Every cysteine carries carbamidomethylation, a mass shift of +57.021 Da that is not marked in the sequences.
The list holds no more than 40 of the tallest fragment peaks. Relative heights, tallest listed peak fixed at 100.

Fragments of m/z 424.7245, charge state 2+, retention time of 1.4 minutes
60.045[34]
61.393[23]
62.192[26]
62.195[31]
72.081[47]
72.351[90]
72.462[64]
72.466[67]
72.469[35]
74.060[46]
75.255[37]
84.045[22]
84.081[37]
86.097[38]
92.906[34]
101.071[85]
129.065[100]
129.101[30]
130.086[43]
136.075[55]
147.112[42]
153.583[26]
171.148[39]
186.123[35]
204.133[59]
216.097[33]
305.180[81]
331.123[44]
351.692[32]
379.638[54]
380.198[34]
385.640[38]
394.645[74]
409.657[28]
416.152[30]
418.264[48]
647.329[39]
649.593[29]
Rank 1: AGSSQLTGK
ID confidence: very high, 99%
PTMs: none; Molecular formula: C34H61N11O14; Explained intensity: 47%; Protein: Outer membrane protein beta-barrel domain-containing protein (NITMOv2_4554, A0A0K2GJ06); Residues: 159-167; Species: Nitrospira moscoviensis; Precursor neutral mass: 847.434 Da
Peak identities:
b2 129.07
a2 101.07
y3 305.18
y2 204.13
y4 418.26
immonium T 74.06
y1-NH3 130.09
y1 147.11
immonium L/I 86.10
immonium K-NH3 84.08
y2-H2O 186.12
y8-H2O++ 380.20
immonium S 60.05
b3 216.10
y7-H2O++ 351.69
y1-H2O 129.10
immonium Q-NH3 84.05

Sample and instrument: Organism(s): Nitrospira moscoviensis. Sample conditions: run type: fraction series; strain: M-1; genome: NZ_CP011801.1; material: cells; medium: NOB mineral salts medium with nitrite; setting: membrane bioreactor, steady state; extract: soluble protein fraction, high pH reversed-phase fractionated; fraction: high pH fraction 8. Proteolysis was carried out with trypsin. The instrument in this experiment was Q Exactive.